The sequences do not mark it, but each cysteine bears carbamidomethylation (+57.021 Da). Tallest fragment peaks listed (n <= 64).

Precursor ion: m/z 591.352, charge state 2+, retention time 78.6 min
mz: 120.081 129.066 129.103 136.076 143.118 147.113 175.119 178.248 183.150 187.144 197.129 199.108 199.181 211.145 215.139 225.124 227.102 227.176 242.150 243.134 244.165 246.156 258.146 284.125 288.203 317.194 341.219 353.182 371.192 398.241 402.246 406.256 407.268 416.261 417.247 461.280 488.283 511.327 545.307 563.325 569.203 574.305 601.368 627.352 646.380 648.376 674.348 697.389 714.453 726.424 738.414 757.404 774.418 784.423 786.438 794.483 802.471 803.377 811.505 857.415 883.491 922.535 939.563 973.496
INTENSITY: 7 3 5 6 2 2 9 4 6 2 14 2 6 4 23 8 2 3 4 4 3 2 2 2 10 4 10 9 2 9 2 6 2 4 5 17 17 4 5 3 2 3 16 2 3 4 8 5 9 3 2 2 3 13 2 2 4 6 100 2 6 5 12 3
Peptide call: EIQPLLAELR
Estimated probability: 99%
Mods: none | Formula: C53H92N14O16 | Calculated mass: 1180.6816 Da | Neutral mass: 1180.689 Da
Peaks accounted for:
175.119: y1
288.203: y2
417.247: y3
488.283: y4
601.368: y5
714.453: y6
811.505: y7
406.256: y7++
939.563: y8
243.134: b2
371.192: b3
794.483: y7-NH3
922.535: y8-NH3
461.280: y8-H2O++
225.124: b2-H2O
353.182: b3-H2O
563.325: b5-H2O
215.139: a2
183.150: internal-PL-CO
199.181: internal-LL-CO
211.145: internal-PL
227.176: internal-LL
242.150: internal-IQ

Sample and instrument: Species of origin: Moorella thermoacetica ATCC 39073. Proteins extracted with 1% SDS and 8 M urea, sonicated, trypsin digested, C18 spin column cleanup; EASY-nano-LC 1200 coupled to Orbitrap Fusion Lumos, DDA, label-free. Experimental condition: strain: ATCC 39073. The sample was digested using trypsin. Spectra were acquired by HCD fragmentation; the instrument was Orbitrap Fusion Lumos.